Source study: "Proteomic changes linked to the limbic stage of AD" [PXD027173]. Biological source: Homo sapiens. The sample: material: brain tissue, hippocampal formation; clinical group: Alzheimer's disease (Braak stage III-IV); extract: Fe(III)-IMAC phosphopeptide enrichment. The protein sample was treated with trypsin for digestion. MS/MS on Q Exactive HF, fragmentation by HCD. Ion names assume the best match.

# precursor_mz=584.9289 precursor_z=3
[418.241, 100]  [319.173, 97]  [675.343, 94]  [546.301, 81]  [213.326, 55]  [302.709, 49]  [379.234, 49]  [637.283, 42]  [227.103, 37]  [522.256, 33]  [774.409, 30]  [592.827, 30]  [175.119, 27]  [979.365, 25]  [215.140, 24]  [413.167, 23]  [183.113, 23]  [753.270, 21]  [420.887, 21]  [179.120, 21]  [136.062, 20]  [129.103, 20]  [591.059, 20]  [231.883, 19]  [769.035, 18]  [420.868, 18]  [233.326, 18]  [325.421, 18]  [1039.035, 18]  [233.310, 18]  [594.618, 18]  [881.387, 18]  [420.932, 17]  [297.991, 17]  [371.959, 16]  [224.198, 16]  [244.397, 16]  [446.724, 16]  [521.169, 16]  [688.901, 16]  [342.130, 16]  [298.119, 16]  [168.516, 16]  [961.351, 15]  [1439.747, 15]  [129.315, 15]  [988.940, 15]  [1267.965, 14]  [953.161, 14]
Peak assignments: 175.119 y1 +R, 319.173 y3 +SG, 418.241 y4 +V, 546.301 y5 +Q, 675.343 y6 +E, 774.409 y7 +V, 753.270 b6, 979.365 b8 +PE, 881.387 b8-H3PO4, 961.351 b8-H2O, 215.140 a2, 342.130 internal DPE
Rank 1: ELS[+79.9663]LDDPEVEQVSGR
Estimated confidence: 99%
Modified residues: phosphorylation on S3 | Calculated mass: 1751.7615 Da | Matched intensity: 40% | Bond coverage: 7 of 14 | Source protein: Alanyl-tRNA editing protein Aarsd1 (AARSD1, Q9BTE6) | Order not shown by the fragments: E1-D6, P7-E8, S13-G14